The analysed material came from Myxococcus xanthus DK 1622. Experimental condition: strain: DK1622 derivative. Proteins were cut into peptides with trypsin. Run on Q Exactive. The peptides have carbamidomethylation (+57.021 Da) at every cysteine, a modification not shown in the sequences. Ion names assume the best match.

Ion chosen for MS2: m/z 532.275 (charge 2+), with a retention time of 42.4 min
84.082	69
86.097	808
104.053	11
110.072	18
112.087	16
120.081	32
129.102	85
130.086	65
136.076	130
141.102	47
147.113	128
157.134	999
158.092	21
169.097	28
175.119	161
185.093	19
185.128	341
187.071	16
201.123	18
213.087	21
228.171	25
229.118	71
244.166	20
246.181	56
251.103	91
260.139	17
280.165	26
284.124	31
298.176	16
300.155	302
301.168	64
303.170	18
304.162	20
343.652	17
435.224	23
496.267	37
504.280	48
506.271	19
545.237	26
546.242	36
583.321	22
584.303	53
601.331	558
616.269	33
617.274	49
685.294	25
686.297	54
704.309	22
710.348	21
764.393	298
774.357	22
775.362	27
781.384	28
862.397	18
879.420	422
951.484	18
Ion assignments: imm L/I = 86.097, imm R-NH3 = 112.087, imm Y = 136.076, a2 = 157.134, y1-NH3 = 158.092, y1 = 175.119, internal-PS = 185.093, b2 = 185.128, internal-SL = 201.123, internal-ID = 229.118, internal-PSL-H2O = 280.165, internal-PSL = 298.176, b3 = 300.155, y5++ = 301.168, y2 = 304.162, y4 = 504.280, y5-H2O = 583.321, y5-NH3 = 584.303, y5 = 601.331, y6 = 764.393, y7-NH3 = 862.397, y7 = 879.420
Best candidate: AIDYPSLER 99%
Modifications: none; Chemical formula: C47H74N12O16; Intensity explained: 78%; Source protein: Adventurous gliding motility protein AglT (aglT, Q1D2U6); Position in protein: 73-81; Residues the ladder does not order: A1-I2, S6-L7